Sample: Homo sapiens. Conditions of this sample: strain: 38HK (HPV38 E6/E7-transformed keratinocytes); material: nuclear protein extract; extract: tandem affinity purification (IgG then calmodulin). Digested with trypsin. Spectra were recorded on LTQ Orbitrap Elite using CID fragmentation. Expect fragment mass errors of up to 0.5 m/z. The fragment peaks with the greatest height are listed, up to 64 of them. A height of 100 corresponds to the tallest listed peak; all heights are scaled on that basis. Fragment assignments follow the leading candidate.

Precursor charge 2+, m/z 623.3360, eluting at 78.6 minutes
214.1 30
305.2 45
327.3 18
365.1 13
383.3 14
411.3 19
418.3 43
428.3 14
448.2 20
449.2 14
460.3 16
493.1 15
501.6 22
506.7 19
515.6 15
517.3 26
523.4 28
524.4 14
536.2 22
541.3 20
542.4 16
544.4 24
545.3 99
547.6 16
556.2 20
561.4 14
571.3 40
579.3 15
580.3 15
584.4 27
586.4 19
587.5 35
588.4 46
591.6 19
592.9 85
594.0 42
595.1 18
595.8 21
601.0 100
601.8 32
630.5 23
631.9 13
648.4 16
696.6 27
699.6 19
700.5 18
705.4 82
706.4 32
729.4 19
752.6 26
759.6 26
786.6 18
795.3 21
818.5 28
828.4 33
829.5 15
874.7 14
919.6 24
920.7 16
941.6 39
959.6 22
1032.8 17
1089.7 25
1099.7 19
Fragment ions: 305.2: y3 +GTK; 418.3: y4 +L; 517.3: y5 +V; 630.5: y6 +I; 759.6: y7 +E; 874.7: y8 +D; 1089.7: y10 +SQ; 545.3: y10^2+; 729.4: b6; 828.4: b7 +V; 941.6: b8 +L; 1099.7: b10 +GT; 829.5: b7 M+1
Hits:
1. (carb)-LSQDEIVLGTK (0.85)
2. another sequence or form (0.15)
Theoretical neutral mass: 1244.6612 Da
Error: -3.0 ppm
Matched intensity: 25%
Backbone bonds with an ion: 8 of 10
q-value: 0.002
Measured neutral mass: 1244.657 Da